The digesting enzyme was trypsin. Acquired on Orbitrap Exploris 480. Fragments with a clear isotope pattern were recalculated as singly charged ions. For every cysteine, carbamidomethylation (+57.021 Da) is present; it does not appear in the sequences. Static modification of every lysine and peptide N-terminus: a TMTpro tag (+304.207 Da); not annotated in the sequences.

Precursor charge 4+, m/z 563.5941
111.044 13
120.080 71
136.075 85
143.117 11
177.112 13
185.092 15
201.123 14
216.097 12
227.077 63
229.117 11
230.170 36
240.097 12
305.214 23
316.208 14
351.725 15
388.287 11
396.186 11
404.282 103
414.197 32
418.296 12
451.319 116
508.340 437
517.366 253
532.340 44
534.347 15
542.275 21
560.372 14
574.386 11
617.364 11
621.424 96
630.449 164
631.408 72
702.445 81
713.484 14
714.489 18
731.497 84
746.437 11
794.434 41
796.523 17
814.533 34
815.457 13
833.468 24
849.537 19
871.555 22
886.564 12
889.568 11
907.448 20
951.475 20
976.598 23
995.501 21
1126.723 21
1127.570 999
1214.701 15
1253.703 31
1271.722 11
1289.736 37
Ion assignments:
* 201.123 = int(LD-CO)
* 216.097 = int(SQ)
* 229.117 = int(LD)
* 305.214 = cleaved tag
* 404.282 = b1
* 414.197 = int(QGLD)
* 451.319 = y1
* 508.340 = y2
* 517.366 = b2
* 621.424 = y3
* 630.449 = b3
* 713.484 = b4-H2O
* 731.497 = b4
* 814.533 = b5-H2O
* 849.537 = y5
* 871.555 = b6-H2O
* 889.568 = b6
* 976.598 = b7
* 1214.701 = b9-H2O
* 1271.722 = b10-H2O
* 1289.736 = b10
Assignment: VLITTGSQQGLDLLGK
Confidence: 0.99
Also possible: none in contention
Mods: only the fixed ones; Intensity explained: 45%; Bonds covered: 11 of 15; Measured neutral mass: 2250.347 Da